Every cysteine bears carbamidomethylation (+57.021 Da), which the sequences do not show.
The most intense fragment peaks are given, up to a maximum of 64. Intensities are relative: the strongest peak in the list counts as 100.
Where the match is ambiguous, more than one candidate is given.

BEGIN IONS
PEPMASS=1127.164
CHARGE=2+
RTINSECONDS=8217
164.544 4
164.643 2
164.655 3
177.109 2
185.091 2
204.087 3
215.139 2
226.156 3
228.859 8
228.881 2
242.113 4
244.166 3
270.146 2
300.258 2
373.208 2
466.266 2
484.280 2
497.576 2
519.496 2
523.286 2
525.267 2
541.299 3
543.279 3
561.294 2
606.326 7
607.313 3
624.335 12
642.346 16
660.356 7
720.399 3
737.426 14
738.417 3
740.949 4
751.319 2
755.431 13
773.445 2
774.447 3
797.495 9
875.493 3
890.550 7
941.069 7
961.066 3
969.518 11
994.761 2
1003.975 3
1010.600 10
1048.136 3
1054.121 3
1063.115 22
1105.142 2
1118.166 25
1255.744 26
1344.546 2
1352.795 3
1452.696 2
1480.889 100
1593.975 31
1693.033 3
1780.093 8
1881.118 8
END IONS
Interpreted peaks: [(875.49, "y8"), (1255.74, "y12"), (1480.89, "y14"), (740.95, "y14++"), (1593.98, "y15"), (797.50, "y15++"), (1780.09, "y17"), (890.55, "y17++"), (1881.12, "y18"), (941.07, "y18++"), (1048.14, "y20++"), (373.21, "b4"), (561.29, "b6"), (660.36, "b7"), (773.45, "b8"), (1693.03, "b17"), (961.07, "b19++"), (1010.60, "b20++"), (1054.12, "b21++"), (242.11, "b3-H2O"), (543.28, "b6-H2O"), (642.35, "b7-H2O"), (755.43, "b8-H2O"), (1118.17, "parent-H2O++"), (215.14, "internal TI"), (226.16, "internal PK")]
Peptide matches: {"GTTITSVLPKPALVASRVEVSK": "99%"}
Chemical formula: C100H177N27O31; Bond coverage: 12 of 21; Protein's organism: Mus musculus; Residues the ladder does not order: G1-T2, T3-I4, P9-K10, P11-V14, A15-R17, V18-E19

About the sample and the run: The biological source of the sample is Mus musculus. Conditions of this sample: material: primary hepatocytes; genotype: liver-specific Cluh knockout. Digested with trypsin. The mass spectrometer used was Q Exactive, with HCD as the fragmentation method.